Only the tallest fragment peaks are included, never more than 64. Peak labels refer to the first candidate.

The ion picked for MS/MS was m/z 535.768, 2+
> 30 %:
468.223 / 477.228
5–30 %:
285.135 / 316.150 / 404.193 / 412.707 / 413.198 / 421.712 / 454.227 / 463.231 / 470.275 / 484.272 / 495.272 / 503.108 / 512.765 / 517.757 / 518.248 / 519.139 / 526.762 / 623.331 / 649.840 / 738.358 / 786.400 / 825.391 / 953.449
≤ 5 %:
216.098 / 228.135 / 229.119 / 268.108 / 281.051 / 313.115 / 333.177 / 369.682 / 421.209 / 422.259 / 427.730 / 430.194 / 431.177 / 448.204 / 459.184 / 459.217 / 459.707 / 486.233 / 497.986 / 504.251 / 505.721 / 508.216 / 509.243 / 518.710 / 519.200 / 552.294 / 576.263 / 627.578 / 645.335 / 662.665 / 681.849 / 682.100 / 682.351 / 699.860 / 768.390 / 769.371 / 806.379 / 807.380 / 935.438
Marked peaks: SQ internal 216.098, y2-H2O 228.135, y2-NH3 229.119, b2 285.135, y3-NH3 316.150, y3 333.177, b7++ 369.682, b8-H2O++ 404.193, b8++ 413.198, y4-H2O 430.194, y4-NH3 431.177, y4 448.204, PLGAD internal 454.227, b9-H2O++ 468.223, b9++ 477.228, b4 495.272, precursor-H2O++ 526.762, b5 552.294, y6 576.263, b6 623.331, b7 738.358, y8-H2O 768.390, y8-NH3 769.371, y8 786.400, b8-H2O 807.380, b8 825.391, b9-H2O 935.438, b9 953.449
Likeliest peptide: FHPLGADSQV
Match confidence: near certain
Intensity explained: 65% | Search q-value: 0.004

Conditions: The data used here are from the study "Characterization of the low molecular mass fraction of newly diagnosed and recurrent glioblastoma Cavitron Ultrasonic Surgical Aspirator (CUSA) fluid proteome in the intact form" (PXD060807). The sample was sourced from Homo sapiens. The sample: material: CUSA fluid from tumor core; clinical group: newly diagnosed glioblastoma; extract: <10 kDa filtrate, intact peptides (FASP); pooling: pooled across patients. No protease step here; the peptides were measured undigested. Mass spectrometer used: LTQ Orbitrap Elite.